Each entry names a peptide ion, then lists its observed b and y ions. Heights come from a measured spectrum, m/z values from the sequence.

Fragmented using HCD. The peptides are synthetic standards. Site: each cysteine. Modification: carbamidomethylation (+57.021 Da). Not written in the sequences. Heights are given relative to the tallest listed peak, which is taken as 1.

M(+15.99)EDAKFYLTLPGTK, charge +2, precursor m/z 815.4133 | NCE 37
• 147.113 → 0.097 y_1;
• 248.160 → 0.140 y_2;
• 277.085 → 0.126 b_2;
• 305.182 → 0.142 y_3;
• 392.112 → 0.176 b_3;
• 402.235 → 1.000 y_4;
• 463.149 → 0.083 b_4;
• 515.319 → 0.104 y_5;
• 591.244 → 0.017 b_5;
• 616.366 → 0.061 y_6;
• 729.451 → 0.048 y_7;
• 738.313 → 0.034 b_6;
• 892.514 → 0.069 y_8;
• 901.376 → 0.029 b_7;
• 1039.582 → 0.096 y_9;
• 1167.677 → 0.017 y_10;
• 1238.714 → 0.011 y_11

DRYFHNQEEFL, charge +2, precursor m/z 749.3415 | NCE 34
• 132.102 → 0.109 y_1;
• 272.135 → 0.154 b_2;
• 279.170 → 0.319 y_2;
• 360.167 → 0.326 b_5^2+;
• 417.188 → 0.787 b_6^2+;
• 435.199 → 0.111 b_3;
• 458.712 → 0.061 y_7^2+;
• 481.217 → 0.915 b_7^2+;
• 532.246 → 0.099 y_8^2+;
• 545.739 → 1.000 b_8^2+;
• 582.267 → 0.383 b_4;
• 610.260 → 0.826 b_9^2+;
• 683.794 → 0.065 b_10^2+;
• 719.326 → 0.698 b_5;
• 833.369 → 0.331 b_6;
• 916.416 → 0.038 y_7;
• 961.427 → 0.109 b_7;
• 1063.484 → 0.034 y_8;
• 1090.470 → 0.114 b_8;
• 1219.513 → 0.157 b_9

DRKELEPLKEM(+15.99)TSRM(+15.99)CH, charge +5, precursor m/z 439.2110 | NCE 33
• 156.077 → 1.000 y_1;
• 265.140 → 0.175 b_4^2+;
• 272.135 → 0.109 b_2;
• 316.107 → 0.037 y_2;
• 321.682 → 0.119 b_5^2+;
• 353.642 → 0.072 y_5^2+;
• 370.549 → 0.018 b_9^3+;
• 386.203 → 0.190 b_6^2+;
• 400.230 → 0.159 b_3;
• 404.165 → 0.061 y_6^2+;
• 404.504 → 0.017 y_9^3+;
• 413.563 → 0.085 b_10^3+;
• 434.730 → 0.215 b_7^2+;
• 442.198 → 0.050 y_10^3+;
• 474.549 → 0.292 y_11^3+;
• 477.683 → 0.032 y_7^2+;
• 529.273 → 0.231 b_4;
• 542.204 → 0.041 y_8^2+;
• 555.319 → 0.035 b_9^2+;
• 606.252 → 0.137 y_9^2+;
• 662.794 → 0.082 y_10^2+;
• 711.320 → 0.022 y_11^2+;
• 771.400 → 0.082 b_6;
• 807.324 → 0.023 y_6

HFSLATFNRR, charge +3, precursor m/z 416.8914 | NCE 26
• 175.119 → 0.036 y_1;
• 243.129 → 0.003 b_4^2+;
• 285.135 → 0.129 b_2;
• 296.669 → 0.007 y_4^2+;
• 331.220 → 0.002 y_2;
• 347.193 → 0.012 y_5^2+;
• 372.167 → 0.013 b_3;
• 382.712 → 0.024 y_6^2+;
• 439.254 → 0.031 y_7^2+;
• 445.263 → 0.009 y_3;
• 482.770 → 0.601 y_8^2+;
• 485.251 → 0.019 b_4;
• 537.778 → 0.013 b_9^2+;
• 556.304 → 1.000 y_9^2+;
• 592.331 → 0.004 y_4;
• 657.336 → 0.008 b_6;
• 693.379 → 0.004 y_5;
• 764.416 → 0.008 y_6

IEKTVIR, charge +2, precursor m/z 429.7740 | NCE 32
• 175.119 → 0.451 y_1;
• 243.134 → 0.165 b_2;
• 288.203 → 0.126 y_2;
• 308.711 → 0.174 y_5^2+;
• 342.718 → 0.023 b_6^2+;
• 373.232 → 0.069 y_6^2+;
• 387.271 → 0.199 y_3;
• 472.277 → 0.021 b_4;
• 488.319 → 0.868 y_4;
• 616.414 → 1.000 y_5;
• 745.457 → 0.515 y_6

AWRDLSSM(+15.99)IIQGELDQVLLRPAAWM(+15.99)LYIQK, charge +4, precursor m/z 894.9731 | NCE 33
• 147.113 → 0.347 y_1;
• 275.171 → 0.328 y_2;
• 388.255 → 0.265 y_3;
• 482.221 → 0.650 b_8^2+;
• 538.763 → 0.435 b_9^2+;
• 551.319 → 0.118 y_4;
• 595.305 → 0.083 b_10^2+;
• 642.336 → 0.234 b_5;
• 659.335 → 0.082 b_11^2+;
• 664.403 → 0.103 y_5;
• 687.845 → 0.091 b_12^2+;
• 696.876 → 0.143 y_11^2+;
• 729.368 → 0.269 b_6;
• 753.419 → 0.184 y_12^2+;
• 809.961 → 0.191 y_13^2+;
• 811.438 → 0.112 y_6;
• 816.400 → 0.220 b_7;
• 859.495 → 0.134 y_14^2+;
• 923.524 → 0.175 y_15^2+;
• 963.435 → 1.000 b_8;
• 981.037 → 0.244 y_16^2+;
• 1037.579 → 0.215 y_17^2+;
• 1076.519 → 0.887 b_9;
• 1130.612 → 0.551 y_19^2+;
• 1189.603 → 0.350 b_10;
• 1194.641 → 0.488 y_20^2+;
• 1236.645 → 0.162 y_10;
• 1251.183 → 0.123 y_21^2+